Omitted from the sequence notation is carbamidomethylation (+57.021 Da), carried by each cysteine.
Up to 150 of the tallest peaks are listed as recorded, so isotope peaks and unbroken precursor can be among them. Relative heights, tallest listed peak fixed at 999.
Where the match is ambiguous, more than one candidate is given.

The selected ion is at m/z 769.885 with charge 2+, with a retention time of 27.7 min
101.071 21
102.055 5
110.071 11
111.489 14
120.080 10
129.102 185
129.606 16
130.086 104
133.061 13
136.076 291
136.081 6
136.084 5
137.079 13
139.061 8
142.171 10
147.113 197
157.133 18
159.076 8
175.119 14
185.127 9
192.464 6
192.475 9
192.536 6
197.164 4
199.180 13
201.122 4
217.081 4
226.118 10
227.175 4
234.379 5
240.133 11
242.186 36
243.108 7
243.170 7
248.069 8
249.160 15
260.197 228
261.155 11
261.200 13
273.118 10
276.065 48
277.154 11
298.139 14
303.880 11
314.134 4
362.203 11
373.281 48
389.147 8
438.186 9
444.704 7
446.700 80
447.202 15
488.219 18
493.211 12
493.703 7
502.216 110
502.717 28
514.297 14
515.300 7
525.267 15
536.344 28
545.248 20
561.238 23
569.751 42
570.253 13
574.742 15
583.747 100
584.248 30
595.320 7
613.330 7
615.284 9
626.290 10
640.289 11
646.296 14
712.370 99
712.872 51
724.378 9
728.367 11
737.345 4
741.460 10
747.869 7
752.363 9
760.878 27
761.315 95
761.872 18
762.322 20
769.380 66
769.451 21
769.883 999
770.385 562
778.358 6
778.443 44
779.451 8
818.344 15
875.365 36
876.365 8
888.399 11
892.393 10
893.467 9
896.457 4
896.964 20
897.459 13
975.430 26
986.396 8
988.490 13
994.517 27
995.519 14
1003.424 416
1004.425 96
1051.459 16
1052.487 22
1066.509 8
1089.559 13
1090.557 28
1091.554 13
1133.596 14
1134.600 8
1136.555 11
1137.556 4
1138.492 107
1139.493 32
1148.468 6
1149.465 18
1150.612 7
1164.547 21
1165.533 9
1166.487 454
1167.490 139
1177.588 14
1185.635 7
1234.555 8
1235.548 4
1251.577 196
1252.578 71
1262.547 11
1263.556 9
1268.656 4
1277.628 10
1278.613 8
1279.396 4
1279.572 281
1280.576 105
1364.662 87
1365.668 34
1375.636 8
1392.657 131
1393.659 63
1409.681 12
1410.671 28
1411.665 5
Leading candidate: DCIRTDGGQYILK
Match confidence: secure
Calculated monoisotopic mass: 1537.7559 Da
Backbone bonds with an ion: 12 of 12
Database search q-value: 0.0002
Source protein: Titin (TTN, Q8WZ42)
Location: 25697-25709
Protein's organism: Homo sapiens
Ions assigned: 147.113 y1, 260.197 y2, 373.281 y3, 536.344 y4, 778.443 y7, 893.467 y8, 994.517 y9, 1150.612 y10, 712.370 y12(2+), 276.065 b2, 389.147 b3, 545.248 b4, 646.296 b5, 818.344 b7, 875.365 b8, 438.186 b8(2+), 1003.424 b9, 502.216 b9(2+), 1166.487 b10, 583.747 b10(2+), 1279.572 b11, 640.289 b11(2+), 1392.657 b12, 129.102 y1-H2O, 130.086 y1-NH3, 242.186 y2-H2O, 243.170 y2-NH3, 1133.596 y10-NH3, 986.396 b9-NH3, 493.211 b9-H2O(2+), 493.703 b9-NH3(2+), 1148.468 b10-H2O, 1149.465 b10-NH3, 574.742 b10-H2O(2+), 1262.547 b11-NH3, 1375.636 b12-NH3, 248.069 a2, 975.430 a9, 1138.492 a10, 1251.577 a11, 1364.662 a12, 760.878 p-H2O(2+), 769.883 p(2+), 199.180 internal IL-CO, 217.081 internal TD, 227.175 internal IL, 243.108 internal GGQ, 249.160 internal YI-CO, 277.154 internal YI, 101.071 Imm-Q, 136.076 Imm-Y, 137.079 Imm-Y M+1, 261.200 y2 M+1, 502.717 b9(2+) M+1, 584.248 b10(2+) M+1, 712.872 y12(2+) M+1, 770.385 p(2+) M+1, 779.451 y7 M+1, 876.365 b8 M+1, 995.519 y9 M+1, 1004.425 b9 M+1, 1134.600 y10-NH3 M+1, 1139.493 a10 M+1, 1167.490 b10 M+1, 1252.578 a11 M+1, 1263.556 b11-NH3 M+1, 1280.576 b11 M+1, 1365.668 a12 M+1, 1393.659 b12 M+1

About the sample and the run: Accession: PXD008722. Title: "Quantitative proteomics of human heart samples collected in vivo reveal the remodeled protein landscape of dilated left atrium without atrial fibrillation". The sample was sourced from Homo sapiens. The sample: material: right atrium biopsy; clinical group: mitral valve regurgitation; fraction: 7. Cleavage enzyme: trypsin. Instrument used: Q Exactive. Fragmentation used: HCD.